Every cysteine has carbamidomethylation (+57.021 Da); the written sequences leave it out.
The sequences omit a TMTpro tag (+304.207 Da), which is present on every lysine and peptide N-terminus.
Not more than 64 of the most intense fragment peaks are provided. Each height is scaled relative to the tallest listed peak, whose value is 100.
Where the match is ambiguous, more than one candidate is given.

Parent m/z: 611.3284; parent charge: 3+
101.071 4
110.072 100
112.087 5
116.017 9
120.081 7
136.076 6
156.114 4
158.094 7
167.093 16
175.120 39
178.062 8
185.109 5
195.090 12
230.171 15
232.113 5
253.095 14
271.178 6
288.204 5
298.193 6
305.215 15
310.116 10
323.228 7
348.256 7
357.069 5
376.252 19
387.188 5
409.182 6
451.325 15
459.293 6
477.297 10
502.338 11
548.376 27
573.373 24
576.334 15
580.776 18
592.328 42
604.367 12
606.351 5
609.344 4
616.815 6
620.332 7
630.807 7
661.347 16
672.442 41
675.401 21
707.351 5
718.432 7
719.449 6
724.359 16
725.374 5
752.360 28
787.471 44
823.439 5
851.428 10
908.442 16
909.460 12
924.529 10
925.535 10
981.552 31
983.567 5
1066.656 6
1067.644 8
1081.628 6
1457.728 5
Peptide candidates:
1. ATDCVGHDVATLLR, almost certain
Modified residues: only the fixed ones
Chemical formula: C71[13C]7H131N21[15N]2O25S
Monoisotopic mass: 1830.9583 Da
Precursor mass error: +2.8 ppm
Matched intensity: 66%
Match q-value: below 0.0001
Taxon: Mus musculus
Fragment matches: 110.072 -> immonium H, 112.087 -> immonium R-NH3, 158.094 -> y1-NH3, 167.093 -> internal-GH-CO, 175.120 -> y1, 195.090 -> internal-GH, 253.095 -> internal-HD, 271.178 -> y2-NH3, 288.204 -> y2, 305.215 -> tag ion, 310.116 -> internal-GHD, 348.256 -> a1, 376.252 -> b1, 387.188 -> internal-DVAT, 409.182 -> internal-VGHD, 459.293 -> b2-H2O, 477.297 -> b2, 502.338 -> y4, 573.373 -> y5, 580.776 -> b8(2+), 592.328 -> b3, 672.442 -> y6, 707.351 -> b11-H2O(2+), 752.360 -> b4, 787.471 -> y7, 823.439 -> a5, 851.428 -> b5, 908.442 -> b6, 924.529 -> y8, 925.535 -> y8 isotope, 981.552 -> y9

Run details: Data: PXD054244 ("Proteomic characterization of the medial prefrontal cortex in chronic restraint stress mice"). Sample species: Mus musculus. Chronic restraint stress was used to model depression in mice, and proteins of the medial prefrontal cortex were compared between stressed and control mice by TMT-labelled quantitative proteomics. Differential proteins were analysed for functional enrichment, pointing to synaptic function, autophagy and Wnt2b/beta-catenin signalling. Sample conditions: material: medial prefrontal cortex. Protein digestion was performed with trypsin. Instrument used: Orbitrap Fusion Lumos.